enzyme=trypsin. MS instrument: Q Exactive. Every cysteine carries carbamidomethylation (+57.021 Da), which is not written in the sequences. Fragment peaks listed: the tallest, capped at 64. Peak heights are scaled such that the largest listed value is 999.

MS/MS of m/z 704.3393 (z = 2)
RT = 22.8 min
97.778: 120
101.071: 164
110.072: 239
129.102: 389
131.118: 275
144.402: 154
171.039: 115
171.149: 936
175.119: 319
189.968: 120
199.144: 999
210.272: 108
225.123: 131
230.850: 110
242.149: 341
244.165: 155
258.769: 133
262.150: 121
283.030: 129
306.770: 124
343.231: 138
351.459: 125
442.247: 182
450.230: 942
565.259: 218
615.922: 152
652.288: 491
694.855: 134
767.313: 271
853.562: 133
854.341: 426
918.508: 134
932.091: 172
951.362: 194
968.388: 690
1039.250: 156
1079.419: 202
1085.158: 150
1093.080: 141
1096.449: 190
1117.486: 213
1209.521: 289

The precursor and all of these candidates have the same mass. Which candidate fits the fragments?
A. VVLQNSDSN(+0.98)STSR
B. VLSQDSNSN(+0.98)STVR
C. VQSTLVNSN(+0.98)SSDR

Chosen: A (VVLQNSDSN(+0.98)STSR).

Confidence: 0.99
Assignments:
m/z 199.144: b2
m/z 450.230: y4
m/z 171.149: a2
m/z 968.388: y9
m/z 652.288: y6
m/z 854.341: y8
m/z 242.149: int. LQ
m/z 175.119: y1
m/z 1209.521: y11
m/z 767.313: y7
m/z 565.259: y5
m/z 1079.419: y10-NH3
m/z 951.362: y9-NH3
m/z 1096.449: y10
m/z 101.071: immonium Q
m/z 262.150: y2